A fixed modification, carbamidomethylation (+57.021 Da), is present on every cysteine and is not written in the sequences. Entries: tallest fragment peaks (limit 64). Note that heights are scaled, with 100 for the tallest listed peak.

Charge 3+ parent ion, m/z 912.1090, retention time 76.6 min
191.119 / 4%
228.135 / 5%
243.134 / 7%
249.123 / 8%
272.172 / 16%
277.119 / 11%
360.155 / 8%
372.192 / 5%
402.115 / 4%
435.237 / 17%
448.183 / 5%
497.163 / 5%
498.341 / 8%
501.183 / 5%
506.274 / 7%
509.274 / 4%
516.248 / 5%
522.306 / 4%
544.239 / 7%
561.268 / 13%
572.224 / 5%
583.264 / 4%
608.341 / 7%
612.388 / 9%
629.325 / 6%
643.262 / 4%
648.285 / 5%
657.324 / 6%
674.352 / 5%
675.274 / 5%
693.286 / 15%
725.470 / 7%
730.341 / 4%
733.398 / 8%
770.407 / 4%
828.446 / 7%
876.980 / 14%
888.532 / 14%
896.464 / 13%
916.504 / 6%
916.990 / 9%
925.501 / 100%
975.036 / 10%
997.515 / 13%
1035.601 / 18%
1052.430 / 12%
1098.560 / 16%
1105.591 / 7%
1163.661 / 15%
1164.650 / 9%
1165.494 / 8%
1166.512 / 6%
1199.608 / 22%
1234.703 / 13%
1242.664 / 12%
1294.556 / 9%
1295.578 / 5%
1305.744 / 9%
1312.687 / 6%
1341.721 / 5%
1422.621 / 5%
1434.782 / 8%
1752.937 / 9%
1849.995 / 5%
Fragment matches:
y2	272.172
internal-PFD	360.155
y3	435.237
b4	497.163
y4	506.274
b10++	583.264
b6-H2O	675.274
b6	693.286
internal-PFDLEQ	730.341
y6	733.398
y7	896.464
y8	997.515
b9	1052.430
y9	1098.560
y10	1199.608
b11	1294.556
y11	1312.687
b12	1422.621
Proposed sequence: EDDHPVPFDLEQLTTTYNLAYPR [0.99]
Mods: none
Theoretical neutral mass: 2733.2922 Da
Mass error: +4.7 ppm
Share of listed intensity explained: 30%
Bonds covered: 14 of 22
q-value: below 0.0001
Measured neutral mass: 2733.305 Da
Probable co-eluting peptide: AFDNLLIVPPGSGIVHQVNLEYLAR (3+), giving b4 448.183, y4 522.306, b5 561.268, b6 674.352, y10 1242.664, y16 1752.937, y17 1849.995

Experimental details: The digestion used trypsin. How were the ions fragmented? By HCD.